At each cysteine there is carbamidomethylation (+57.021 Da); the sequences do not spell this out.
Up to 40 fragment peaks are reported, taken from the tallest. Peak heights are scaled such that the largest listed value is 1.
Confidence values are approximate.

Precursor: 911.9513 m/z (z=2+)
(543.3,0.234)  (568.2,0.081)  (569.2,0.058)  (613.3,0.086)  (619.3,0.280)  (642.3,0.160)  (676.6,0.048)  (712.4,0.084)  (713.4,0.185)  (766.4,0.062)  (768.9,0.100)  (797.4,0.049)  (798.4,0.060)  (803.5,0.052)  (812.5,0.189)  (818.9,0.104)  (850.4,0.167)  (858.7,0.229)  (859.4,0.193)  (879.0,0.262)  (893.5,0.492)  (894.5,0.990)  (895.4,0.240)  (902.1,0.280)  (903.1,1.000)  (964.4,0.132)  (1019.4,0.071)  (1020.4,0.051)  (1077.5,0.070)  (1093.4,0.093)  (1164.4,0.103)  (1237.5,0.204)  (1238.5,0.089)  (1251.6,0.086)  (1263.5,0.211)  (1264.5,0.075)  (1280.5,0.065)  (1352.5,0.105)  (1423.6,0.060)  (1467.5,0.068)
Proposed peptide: QASLADCLNHAVGFASR(+6)
ID confidence: 99%
Formula: C70[13C]6H121N25O25S
Explained intensity: 56%
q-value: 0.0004
Protein: Exportin-T (XPOT, O43592)
Protein positions: 644-660
Residues whose order the peaks leave open: Q1-A2, G13-R17
Marked peaks:
y5	543.3
b6-H2O	568.2
y11^2	619.3
y6	642.3
y12^2	676.6
y13^2	712.4
y7	713.4
y14^2	768.9
y15-H2O^2	803.5
y15^2	812.5
y8	850.4
b8	859.4
prec-H2O^2	903.1
y9	964.4
y10	1077.5
b10-NH3	1093.4
b11-NH3	1164.4
y11	1237.5
y11 M+1	1238.5
b12-NH3	1263.5
b12-NH3 M+1	1264.5
b12	1280.5
y12	1352.5
y13	1423.6
b14-NH3	1467.5

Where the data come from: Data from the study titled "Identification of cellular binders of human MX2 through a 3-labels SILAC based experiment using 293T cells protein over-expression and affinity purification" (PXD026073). The biological source of the sample is Homo sapiens. Conditions of this sample: strain: 293T; material: cell lysate; extract: streptavidin affinity purification. Protease: trypsin. Instrument: LTQ Orbitrap Velos. Fragment tolerance: 0.5 m/z.